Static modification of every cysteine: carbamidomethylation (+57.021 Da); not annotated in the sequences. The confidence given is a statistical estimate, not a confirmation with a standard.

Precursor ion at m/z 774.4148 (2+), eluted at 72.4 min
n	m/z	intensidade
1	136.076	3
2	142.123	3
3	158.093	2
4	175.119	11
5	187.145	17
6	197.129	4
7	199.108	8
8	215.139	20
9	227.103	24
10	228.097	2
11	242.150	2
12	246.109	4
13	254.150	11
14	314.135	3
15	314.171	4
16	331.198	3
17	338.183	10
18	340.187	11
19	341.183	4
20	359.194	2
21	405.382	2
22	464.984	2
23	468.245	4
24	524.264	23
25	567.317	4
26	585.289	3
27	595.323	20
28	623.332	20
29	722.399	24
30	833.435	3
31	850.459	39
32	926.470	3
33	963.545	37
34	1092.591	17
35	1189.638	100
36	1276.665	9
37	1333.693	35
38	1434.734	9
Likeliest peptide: ITGSPEIQVVWYR
Confidence: 99%
PTMs: none
Formula: C72H110N18O20
Precursor mass error: +0.4 ppm
Bond coverage: 12 of 12
Neutral mass: 1546.815 Da
Residues the ladder does not order: none
Peak assignments: 175.12 y1+, 338.18 y2+, 524.26 y3+, 623.33 y4+, 722.40 y5+, 850.46 y6+, 963.55 y7+, 1092.59 y8+, 1189.64 y9+, 595.32 y9++, 1276.67 y10+, 1333.69 y11+, 1434.73 y12+, 215.14 b2+, 359.19 b4+, 585.29 b6+, 158.09 y1-NH3+, 833.44 y6-NH3+, 197.13 b2-H2O+, 254.15 b3-H2O+, 341.18 b4-H2O+, 187.15 a2+, 331.20 a4+, 199.11 internal PE-CO, 227.10 internal PE, 228.10 internal TGS-H2O, 242.15 internal IQ, 246.11 internal TGS, 314.14 internal SPE, 340.19 internal PEI, 468.25 internal PEIQ, 567.32 internal PEIQV, 136.08 immonium Y

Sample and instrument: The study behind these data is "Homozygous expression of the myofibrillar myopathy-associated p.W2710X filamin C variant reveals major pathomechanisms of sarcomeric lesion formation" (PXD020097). In terms of species, the sample is from Mus musculus. Recorded for this sample: material: soleus muscle fiber sarcoplasm, laser-microdissected; extract: tryptic digest. Enzymatic digestion was performed using trypsin. Data acquired on Q Exactive.